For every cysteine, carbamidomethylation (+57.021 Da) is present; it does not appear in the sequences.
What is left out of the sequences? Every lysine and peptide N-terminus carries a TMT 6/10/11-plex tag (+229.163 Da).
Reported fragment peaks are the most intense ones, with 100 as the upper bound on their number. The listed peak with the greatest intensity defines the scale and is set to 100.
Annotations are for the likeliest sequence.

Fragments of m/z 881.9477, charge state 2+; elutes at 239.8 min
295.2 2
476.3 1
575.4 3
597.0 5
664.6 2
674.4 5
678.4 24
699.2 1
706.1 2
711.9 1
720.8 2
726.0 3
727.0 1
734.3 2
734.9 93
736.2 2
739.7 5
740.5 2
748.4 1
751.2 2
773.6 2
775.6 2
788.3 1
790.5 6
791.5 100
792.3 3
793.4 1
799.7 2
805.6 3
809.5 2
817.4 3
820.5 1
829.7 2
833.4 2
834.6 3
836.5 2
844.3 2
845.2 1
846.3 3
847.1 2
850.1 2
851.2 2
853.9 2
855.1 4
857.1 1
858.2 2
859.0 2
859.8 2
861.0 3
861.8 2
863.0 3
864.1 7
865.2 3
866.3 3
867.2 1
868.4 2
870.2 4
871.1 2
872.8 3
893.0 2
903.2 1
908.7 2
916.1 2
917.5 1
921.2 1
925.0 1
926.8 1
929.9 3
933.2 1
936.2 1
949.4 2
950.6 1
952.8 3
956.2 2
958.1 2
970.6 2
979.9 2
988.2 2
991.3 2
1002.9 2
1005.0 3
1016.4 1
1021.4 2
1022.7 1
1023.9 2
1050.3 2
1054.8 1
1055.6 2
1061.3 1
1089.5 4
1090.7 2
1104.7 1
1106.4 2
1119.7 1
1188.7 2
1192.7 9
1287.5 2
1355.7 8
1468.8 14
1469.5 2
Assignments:
295.2  y2+
575.4  b3+
674.4  b4+
834.6  b5+
1089.5  y9+
1090.7  y9+ isotope
1188.7  y10+
1192.7  b9+
1355.7  b10+
1468.8  b11+
Shortlist:
* FVVVCGDGEYIIY (prob. 0.90)
Modified residues: only the fixed ones
Protein: Coatomer subunit beta' (Copb2, O35142)
Position in protein: 366-378
Taxon: Rattus norvegicus
Observed mass: 1761.881 Da

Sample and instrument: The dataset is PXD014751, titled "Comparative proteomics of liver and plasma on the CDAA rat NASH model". Sample origin: Rattus norvegicus. enzyme=trypsin. The mass spectrometer used was Orbitrap Fusion Lumos, with CID as the fragmentation method. The fragment scans are low resolution (about ±0.5 m/z).